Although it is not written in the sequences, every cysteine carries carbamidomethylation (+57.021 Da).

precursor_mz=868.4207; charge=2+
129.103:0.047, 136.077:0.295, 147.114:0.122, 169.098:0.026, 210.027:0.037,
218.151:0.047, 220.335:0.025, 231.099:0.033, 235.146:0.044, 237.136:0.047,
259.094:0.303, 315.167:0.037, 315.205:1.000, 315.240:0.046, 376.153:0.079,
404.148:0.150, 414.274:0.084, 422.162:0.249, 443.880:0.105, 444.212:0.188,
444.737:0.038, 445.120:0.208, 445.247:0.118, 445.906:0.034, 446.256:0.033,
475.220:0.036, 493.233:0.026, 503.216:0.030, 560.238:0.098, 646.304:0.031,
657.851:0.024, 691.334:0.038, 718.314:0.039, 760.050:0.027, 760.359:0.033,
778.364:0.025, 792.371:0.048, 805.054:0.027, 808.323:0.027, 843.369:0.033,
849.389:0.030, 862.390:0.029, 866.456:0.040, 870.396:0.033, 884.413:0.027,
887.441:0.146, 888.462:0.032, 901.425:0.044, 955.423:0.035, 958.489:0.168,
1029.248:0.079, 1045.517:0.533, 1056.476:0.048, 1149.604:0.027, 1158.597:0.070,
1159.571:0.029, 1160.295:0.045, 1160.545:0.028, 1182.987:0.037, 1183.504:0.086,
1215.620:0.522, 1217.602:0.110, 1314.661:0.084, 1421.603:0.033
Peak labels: [(129.103, "y1-H2O"), (136.077, "Y immonium"), (147.114, "y1"), (169.098, "internal PA"), (218.151, "y2"), (231.099, "a2"), (259.094, "b2"), (315.205, "y3"), (404.148, "b3-H2O"), (414.274, "y4"), (422.162, "b3"), (503.216, "b4-H2O"), (560.238, "b5-H2O"), (657.851, "y13(2+)"), (691.334, "b6"), (760.359, "b7-H2O"), (778.364, "b7"), (887.441, "y8"), (958.489, "y9"), (1045.517, "y10"), (1158.597, "y11"), (1215.620, "y12")]
Call: EEYVGLSANQCAVPAK
Match probability: 0.99
Chemical formula: C74H118N20O26S | Theoretical neutral mass: 1734.8247 Da | Precursor error: +1.2 ppm | Share of listed intensity explained: 65% | From protein: Trefoil factor 3 (TFF3, Q07654) | Protein's organism: Homo sapiens | Neutral mass: 1734.827 Da

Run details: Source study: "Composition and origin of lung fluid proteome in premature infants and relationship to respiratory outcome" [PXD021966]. The sample comes from Homo sapiens. Experimental condition: material: tracheal aspirate; clinical group: intubated premature infant with lung injury. Cleavage enzyme: trypsin. Acquisition: HCD on Q Exactive.